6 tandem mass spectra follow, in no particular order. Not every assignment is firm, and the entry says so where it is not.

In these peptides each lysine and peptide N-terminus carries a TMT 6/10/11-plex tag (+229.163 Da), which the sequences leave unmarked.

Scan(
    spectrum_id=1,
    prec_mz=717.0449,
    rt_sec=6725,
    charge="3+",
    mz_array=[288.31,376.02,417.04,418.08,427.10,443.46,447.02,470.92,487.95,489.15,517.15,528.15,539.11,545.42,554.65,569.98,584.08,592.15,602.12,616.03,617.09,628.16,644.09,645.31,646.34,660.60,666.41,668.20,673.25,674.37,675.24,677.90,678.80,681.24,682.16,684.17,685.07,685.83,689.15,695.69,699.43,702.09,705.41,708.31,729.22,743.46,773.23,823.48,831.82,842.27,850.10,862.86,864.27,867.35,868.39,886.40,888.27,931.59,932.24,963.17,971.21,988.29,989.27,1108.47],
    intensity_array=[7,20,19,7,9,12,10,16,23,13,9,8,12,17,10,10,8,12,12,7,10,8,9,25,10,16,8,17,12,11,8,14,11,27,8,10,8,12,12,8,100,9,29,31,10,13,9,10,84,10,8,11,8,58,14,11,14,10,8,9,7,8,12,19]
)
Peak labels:
  417.04 y3
  418.08 y3 M+1
  487.95 y4
  545.42 b8²⁺
  645.31 b10²⁺
  729.22 y6
  743.46 b5
  831.82 b13²⁺
  842.27 y7-H2O
  867.35 b14²⁺
  931.59 b15²⁺
  971.21 y8-H2O
  988.29 b16²⁺
  989.27 y8
Interpretation: LTDLASQMAEMQLAELR
Chance of being right: 80%
Precursor neutral mass: 2148.113 Da

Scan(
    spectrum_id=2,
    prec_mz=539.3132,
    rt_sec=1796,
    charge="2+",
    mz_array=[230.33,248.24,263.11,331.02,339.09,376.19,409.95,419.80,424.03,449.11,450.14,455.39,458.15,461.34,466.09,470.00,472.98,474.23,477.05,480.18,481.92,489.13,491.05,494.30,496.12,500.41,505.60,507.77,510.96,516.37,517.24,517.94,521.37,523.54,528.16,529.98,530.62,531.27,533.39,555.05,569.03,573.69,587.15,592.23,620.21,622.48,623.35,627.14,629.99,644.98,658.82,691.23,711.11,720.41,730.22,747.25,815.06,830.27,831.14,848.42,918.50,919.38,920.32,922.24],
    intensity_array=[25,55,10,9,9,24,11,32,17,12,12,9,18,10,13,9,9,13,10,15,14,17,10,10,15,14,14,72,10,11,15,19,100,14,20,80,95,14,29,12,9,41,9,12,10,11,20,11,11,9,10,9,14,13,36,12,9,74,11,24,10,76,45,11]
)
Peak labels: nothing assigned
Interpretation: no peptide assigned
Precursor neutral mass: 1076.612 Da

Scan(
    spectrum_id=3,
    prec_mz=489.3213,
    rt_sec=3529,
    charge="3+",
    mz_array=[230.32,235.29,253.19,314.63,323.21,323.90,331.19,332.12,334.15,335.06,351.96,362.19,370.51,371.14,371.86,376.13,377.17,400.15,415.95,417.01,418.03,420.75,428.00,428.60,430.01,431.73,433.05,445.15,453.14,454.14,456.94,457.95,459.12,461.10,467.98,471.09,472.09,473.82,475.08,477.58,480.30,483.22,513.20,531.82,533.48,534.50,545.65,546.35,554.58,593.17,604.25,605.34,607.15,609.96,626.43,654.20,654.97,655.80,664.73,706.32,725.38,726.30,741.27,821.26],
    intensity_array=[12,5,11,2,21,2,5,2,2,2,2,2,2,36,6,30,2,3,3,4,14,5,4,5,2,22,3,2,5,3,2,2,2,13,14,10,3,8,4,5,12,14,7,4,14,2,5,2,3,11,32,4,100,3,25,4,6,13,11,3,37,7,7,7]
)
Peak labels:
  371.14 y4²⁺
  376.13 y1
  377.17 y1 M+1
  400.15 b2
  420.75 y5²⁺
  431.73 b6²⁺
  480.30 b7-H2O²⁺
  483.22 p-H2O³⁺
  513.20 b3
  604.25 y3
  605.34 y3 M+1
  626.43 b4
  725.38 b5
  726.30 b5 M+1
  741.27 y4
Interpretation: AVILVHDIK
Chance of being right: 70%
Precursor neutral mass: 1464.942 Da

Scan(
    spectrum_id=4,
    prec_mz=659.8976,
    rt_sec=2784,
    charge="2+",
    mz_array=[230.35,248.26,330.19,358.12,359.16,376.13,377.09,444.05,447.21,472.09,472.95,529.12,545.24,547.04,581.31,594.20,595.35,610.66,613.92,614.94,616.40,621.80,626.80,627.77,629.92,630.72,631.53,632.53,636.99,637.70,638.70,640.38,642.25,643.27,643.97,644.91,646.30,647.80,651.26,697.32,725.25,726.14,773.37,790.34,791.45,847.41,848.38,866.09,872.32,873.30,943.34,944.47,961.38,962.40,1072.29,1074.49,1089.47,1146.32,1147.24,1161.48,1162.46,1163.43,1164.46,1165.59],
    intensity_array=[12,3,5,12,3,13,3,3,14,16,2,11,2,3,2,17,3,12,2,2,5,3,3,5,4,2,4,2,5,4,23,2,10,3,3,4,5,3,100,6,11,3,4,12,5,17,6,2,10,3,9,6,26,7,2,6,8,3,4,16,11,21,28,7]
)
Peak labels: nothing assigned
Interpretation: none found
Precursor neutral mass: 1317.781 Da

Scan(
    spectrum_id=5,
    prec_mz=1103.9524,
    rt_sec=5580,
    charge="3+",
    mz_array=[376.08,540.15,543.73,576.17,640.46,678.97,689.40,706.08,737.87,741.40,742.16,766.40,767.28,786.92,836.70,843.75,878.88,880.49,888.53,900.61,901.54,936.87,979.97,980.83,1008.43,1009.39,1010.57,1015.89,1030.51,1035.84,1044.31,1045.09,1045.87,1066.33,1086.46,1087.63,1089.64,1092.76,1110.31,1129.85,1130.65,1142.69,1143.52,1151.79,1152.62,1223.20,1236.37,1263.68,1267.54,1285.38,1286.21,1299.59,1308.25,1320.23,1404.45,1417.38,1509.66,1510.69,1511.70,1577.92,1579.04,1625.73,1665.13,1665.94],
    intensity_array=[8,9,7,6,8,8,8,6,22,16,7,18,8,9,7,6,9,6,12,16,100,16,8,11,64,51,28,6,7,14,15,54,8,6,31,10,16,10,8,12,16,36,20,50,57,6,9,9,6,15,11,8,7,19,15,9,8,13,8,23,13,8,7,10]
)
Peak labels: nothing assigned
Interpretation: not identified
Precursor neutral mass: 3308.835 Da

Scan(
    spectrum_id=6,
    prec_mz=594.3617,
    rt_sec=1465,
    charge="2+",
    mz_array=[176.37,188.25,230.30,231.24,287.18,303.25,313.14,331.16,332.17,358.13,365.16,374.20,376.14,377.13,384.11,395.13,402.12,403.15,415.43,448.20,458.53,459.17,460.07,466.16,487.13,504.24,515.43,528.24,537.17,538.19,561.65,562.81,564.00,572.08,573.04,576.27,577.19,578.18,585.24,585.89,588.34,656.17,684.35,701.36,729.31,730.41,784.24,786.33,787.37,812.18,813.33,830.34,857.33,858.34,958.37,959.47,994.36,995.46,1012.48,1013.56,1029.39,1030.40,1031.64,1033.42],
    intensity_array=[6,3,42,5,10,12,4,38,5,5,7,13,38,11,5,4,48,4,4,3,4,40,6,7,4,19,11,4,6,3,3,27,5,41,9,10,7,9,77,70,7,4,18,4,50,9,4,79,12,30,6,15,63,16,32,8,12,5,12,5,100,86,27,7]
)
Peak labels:
  303.25 a1
  331.16 b1
  358.13 y1-H2O
  365.16 y4²⁺
  374.20 a2
  376.14 y1
  377.13 y1 M+1
  384.11 b2-H2O
  402.12 b2
  403.15 b2 M+1
  459.17 b3
  460.07 b3 M+1
  487.13 y2-NH3
  504.24 y2
  528.24 a4
  585.24 p-H2O²⁺
  684.35 b5
  729.31 y4
  730.41 y4 M+1
  786.33 y5
  787.37 y5 M+1
  812.18 b6
  813.33 b6 M+1
  857.33 y6
  858.34 y6 M+1
Interpretation: TAGPQQK
Chance of being right: 65%
Precursor neutral mass: 1186.709 Da

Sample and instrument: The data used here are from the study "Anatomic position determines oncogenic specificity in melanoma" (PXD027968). Origin (species): Homo sapiens. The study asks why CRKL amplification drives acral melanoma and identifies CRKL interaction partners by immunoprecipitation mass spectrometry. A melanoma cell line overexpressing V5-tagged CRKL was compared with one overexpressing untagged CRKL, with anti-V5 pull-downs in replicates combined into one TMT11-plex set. Protein digestion was performed with trypsin. Measured on Orbitrap Fusion Lumos (CID). Low-resolution MS/MS; allow 0.5 m/z on fragment masses.